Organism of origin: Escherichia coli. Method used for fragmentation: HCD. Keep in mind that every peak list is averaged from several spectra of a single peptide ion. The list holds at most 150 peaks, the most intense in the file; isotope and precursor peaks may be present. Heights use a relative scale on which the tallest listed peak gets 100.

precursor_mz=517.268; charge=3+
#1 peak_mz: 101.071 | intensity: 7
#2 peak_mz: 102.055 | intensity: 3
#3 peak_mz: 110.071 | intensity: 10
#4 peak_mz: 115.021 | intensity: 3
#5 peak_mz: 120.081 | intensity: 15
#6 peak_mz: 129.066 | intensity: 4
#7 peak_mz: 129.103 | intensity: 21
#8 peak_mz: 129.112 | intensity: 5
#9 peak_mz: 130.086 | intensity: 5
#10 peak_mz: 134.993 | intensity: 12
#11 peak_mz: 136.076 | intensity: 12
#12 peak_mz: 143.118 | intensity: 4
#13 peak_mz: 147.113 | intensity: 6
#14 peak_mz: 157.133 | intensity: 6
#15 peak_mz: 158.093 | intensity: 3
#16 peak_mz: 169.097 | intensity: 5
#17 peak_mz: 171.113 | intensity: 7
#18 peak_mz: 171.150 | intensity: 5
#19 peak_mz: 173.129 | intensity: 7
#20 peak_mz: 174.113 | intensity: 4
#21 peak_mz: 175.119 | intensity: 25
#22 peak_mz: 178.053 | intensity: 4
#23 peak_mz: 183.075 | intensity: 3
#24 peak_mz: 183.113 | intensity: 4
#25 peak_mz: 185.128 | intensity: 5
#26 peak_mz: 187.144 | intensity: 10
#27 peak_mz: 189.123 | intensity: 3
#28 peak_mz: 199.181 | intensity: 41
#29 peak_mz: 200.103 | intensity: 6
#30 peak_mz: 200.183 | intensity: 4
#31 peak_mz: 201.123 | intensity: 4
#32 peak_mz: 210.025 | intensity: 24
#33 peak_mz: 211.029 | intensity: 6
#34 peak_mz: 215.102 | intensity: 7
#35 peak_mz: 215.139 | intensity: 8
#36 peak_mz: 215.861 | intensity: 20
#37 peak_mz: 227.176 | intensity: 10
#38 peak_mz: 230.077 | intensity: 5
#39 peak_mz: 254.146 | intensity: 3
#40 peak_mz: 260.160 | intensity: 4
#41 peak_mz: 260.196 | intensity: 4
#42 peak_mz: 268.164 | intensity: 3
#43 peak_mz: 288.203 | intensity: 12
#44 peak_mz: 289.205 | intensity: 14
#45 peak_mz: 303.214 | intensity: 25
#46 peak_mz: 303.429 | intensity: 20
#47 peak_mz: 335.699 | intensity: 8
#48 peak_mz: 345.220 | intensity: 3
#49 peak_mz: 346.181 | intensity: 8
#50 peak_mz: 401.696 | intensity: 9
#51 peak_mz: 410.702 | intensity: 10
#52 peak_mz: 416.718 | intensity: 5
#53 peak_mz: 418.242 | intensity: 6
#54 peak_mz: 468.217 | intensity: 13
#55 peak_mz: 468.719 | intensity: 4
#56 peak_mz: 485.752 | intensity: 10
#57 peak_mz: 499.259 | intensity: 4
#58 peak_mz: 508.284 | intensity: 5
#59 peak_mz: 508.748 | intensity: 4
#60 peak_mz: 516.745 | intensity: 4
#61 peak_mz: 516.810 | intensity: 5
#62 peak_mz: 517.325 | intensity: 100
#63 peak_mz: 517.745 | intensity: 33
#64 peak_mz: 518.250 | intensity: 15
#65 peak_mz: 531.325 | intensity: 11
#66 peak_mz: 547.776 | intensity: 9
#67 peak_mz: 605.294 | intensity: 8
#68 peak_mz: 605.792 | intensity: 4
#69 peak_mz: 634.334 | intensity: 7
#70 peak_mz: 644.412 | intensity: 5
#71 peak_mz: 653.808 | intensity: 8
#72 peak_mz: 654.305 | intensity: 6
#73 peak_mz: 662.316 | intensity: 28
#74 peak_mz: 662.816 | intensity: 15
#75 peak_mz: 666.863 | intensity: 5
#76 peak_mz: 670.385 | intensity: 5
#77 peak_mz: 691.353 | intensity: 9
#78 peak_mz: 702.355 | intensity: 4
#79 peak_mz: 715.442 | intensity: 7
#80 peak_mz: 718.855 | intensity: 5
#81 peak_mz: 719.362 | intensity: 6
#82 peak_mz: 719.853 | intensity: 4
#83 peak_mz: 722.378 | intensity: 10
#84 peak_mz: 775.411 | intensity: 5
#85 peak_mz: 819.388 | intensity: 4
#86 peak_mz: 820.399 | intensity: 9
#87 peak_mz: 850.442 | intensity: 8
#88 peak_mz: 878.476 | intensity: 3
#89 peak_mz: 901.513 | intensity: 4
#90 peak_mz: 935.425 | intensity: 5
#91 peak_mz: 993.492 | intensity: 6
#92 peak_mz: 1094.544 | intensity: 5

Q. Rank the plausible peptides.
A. LLNDTDM[+31.9898]AIIDKR
Reliability: 0.99

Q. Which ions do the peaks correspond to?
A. imm R (129.112), y1-NH3 (158.093), y1 (175.119), a2 (199.181), a2 13C (200.183), b2 (227.176), y2 (303.214), y3 (418.242), y4 (531.325), y9 2+ (547.776), y10 2+ (605.294), y10 2+ 13C (605.792), y5 (644.412), y11-NH3 2+ (653.808), y11-NH3 2+ 13C (654.305), y11 2+ (662.316), y11 2+ 13C (662.816), y6 (715.442), y12 2+ (718.855), y12 2+ 13C (719.362), y12 2+ 13C2 (719.853), y7 (878.476), y8 (993.492), y9 (1094.544)